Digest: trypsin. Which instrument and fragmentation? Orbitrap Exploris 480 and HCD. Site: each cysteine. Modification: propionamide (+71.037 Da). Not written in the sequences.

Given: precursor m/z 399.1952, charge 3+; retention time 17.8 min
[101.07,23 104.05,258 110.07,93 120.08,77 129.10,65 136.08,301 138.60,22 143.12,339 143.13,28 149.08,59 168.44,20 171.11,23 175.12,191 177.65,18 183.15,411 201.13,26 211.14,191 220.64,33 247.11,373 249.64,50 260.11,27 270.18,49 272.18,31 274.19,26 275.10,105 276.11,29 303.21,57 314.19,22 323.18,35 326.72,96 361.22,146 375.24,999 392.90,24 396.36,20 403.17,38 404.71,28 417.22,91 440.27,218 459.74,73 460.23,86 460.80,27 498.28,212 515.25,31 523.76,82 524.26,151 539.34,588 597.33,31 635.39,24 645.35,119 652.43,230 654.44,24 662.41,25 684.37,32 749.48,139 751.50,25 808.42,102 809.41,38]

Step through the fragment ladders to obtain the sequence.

A precursor at m/z 399.1952 with charge 3+ means a neutral mass of 1194.564 Da.

y ladder from the C-terminus, baseline water + proton = 19.018:
y1 175.12: +156.10 = R
y2 274.19: +99.07 = V
y3 361.22: +87.03 = S
y4 498.28: +137.06 = H
y5 645.35: +147.07 = F
y6 808.42: +163.07 = Y
Whole peptide (MH+) minus the last y ion: 387.15 = residues left unassigned

What the steps support is [387.15 Da]YFHSVR; they leave the rest open.

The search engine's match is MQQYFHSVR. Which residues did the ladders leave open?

Gap 387.15 -> MQQ (387.158)
Peptide mass: 1194.560 Da (calculated).

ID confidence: 99%
Peak annotations: 101.07 [imm(Q)], 104.05 [imm(M)], 110.07 [imm(H)], 120.08 [imm(F)], 136.08 [imm(Y)], 175.12 [y1], 249.64 [y4^2], 260.11 [b2], 274.19 [y2], 323.18 [y5^2], 361.22 [y3], 404.71 [y6^2], 459.74 [y7-18^2], 498.28 [y4], 523.76 [y8-18^2], 524.26 [y8-17^2], 645.35 [y5], 808.42 [y6]